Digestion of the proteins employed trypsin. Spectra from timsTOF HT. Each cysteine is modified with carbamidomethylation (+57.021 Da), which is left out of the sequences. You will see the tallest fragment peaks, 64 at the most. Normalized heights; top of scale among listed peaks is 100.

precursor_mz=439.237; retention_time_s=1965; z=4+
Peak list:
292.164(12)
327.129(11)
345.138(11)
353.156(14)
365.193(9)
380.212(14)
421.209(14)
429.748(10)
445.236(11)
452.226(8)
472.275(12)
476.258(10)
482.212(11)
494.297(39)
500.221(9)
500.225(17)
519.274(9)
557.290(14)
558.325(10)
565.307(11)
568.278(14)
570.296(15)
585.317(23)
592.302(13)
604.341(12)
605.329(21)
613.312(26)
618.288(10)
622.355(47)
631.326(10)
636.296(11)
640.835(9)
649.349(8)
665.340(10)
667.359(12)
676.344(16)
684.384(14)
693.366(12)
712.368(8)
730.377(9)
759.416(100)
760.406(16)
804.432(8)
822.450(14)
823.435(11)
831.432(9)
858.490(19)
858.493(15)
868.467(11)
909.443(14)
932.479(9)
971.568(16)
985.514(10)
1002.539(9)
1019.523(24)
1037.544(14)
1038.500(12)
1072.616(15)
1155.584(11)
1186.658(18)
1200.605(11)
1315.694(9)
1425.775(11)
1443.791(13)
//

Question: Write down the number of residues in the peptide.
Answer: 14 residues.

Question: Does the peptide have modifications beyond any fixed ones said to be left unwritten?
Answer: No reportable modification.

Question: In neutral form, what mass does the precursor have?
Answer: Take the m/z, subtract 1.00728, multiply what remains by 4, and you get 1752.919 Da.

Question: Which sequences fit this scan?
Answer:
  FYKENTLVHQSFIK (99%)

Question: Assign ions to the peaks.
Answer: 292.16 = internal-YK | 327.13 = internal-ENT-H2O | 345.14 = internal-ENT | 353.16 = internal-HQS | 365.19 = internal-VHQ | 380.21 = y6++ | 421.21 = internal-YKE | 429.75 = y7++ | 452.23 = internal-VHQS | 494.30 = y4 | 500.23 = internal-HQSF | 568.28 = b4 | 585.32 = y10-NH3++ | 604.34 = y5-H2O | 605.33 = y5-NH3 | 622.36 = y5 | 649.35 = y11-H2O++ | 665.34 = b11-H2O++ | 759.42 = y6 | 858.49 = y7 | 971.57 = y8 | 1072.62 = y9 | 1186.66 = y10 | 1315.69 = y11 | 1425.78 = y12-H2O | 1443.79 = y12

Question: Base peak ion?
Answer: mz=759.416; ion=y6; description=the last 6 residues (HQSFIK), charge 1+

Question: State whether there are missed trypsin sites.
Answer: 1, C-terminal to K3.